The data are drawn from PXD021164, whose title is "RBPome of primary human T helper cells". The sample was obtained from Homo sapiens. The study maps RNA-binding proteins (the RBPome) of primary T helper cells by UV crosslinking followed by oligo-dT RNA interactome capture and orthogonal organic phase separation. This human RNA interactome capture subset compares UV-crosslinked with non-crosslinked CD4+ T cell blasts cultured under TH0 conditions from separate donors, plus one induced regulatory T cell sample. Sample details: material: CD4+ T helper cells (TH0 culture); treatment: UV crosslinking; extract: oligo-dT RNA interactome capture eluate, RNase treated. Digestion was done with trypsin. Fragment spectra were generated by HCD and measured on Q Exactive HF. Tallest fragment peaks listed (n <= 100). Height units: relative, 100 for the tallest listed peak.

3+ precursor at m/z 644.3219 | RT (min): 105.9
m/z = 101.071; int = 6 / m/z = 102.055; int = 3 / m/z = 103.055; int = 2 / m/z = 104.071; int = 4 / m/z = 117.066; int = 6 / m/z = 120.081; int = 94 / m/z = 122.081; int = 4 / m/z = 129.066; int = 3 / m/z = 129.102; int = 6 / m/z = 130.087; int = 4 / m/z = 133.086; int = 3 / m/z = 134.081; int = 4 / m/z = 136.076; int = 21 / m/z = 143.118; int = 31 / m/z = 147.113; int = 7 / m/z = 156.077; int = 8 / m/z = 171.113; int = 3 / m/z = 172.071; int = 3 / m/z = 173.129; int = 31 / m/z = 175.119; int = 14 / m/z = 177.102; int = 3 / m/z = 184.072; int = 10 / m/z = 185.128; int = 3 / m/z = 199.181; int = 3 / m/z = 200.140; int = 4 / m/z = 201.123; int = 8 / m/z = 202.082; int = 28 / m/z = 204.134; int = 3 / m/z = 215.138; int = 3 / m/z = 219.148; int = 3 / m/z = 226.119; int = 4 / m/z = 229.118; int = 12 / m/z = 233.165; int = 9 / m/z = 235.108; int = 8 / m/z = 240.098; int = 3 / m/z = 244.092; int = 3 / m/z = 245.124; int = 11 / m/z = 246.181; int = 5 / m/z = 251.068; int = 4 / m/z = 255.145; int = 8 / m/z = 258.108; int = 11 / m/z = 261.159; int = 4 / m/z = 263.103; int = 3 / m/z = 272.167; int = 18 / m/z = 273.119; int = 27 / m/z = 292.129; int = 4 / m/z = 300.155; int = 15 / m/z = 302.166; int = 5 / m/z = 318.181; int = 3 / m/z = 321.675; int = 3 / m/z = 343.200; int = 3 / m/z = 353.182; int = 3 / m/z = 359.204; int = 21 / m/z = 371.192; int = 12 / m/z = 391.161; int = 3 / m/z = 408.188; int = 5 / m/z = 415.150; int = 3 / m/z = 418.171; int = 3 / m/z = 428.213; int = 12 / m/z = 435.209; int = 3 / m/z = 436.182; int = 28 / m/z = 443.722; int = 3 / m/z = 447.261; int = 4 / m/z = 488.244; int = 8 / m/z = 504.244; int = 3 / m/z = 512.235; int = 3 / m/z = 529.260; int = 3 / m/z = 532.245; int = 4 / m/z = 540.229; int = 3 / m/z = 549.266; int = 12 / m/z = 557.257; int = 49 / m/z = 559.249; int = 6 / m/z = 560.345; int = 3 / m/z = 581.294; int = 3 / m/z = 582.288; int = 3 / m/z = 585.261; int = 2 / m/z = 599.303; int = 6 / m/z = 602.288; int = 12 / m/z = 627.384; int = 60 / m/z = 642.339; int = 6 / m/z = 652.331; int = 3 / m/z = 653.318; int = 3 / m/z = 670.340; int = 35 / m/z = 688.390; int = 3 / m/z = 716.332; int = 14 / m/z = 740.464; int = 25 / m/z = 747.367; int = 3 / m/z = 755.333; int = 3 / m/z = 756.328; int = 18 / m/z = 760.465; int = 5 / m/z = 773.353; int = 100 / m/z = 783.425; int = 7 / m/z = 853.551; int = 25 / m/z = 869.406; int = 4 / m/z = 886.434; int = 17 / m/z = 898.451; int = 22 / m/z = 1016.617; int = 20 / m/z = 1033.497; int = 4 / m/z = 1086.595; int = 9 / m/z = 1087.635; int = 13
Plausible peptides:
- (cam)-LEQEILDFIGNNESPR (good)
PTMs: carbamidomethylation on the N-terminus | Chemical formula: C83H131N23O30 | Explained intensity: 54% | Organism: Homo sapiens | Order taken from the database: S14-P15
Assigned peaks:
ion	m/z
imm(Q)	101.071
imm(E)	102.055
imm(F)	120.081
a1	143.118
b1	171.113
GN internal	172.071
y1	175.119
LD-CO internal	201.123
LD internal	229.118
FI-CO internal	233.165
DF-CO internal	235.108
EQ-H2O internal	240.098
NE internal	244.092
y2-NH3	255.145
EQ internal	258.108
FI internal	261.159
DF internal	263.103
b2	300.155
FIG internal	318.181
QEI-H2O internal	353.182
y3	359.204
QEI internal	371.192
b3	428.213
y8-NH3++	435.209
y8++	443.722
y4	488.244
a4	529.260
b4-NH3	540.229
b4	557.257
y5-NH3	585.261
y5	602.288
b5-H2O	652.331
b5-NH3	653.318
b5	670.340
y6	716.332
y7-NH3	756.328
y7	773.353
b6	783.425
y8-NH3	869.406
y8	886.434
b7	898.451
y9	1033.497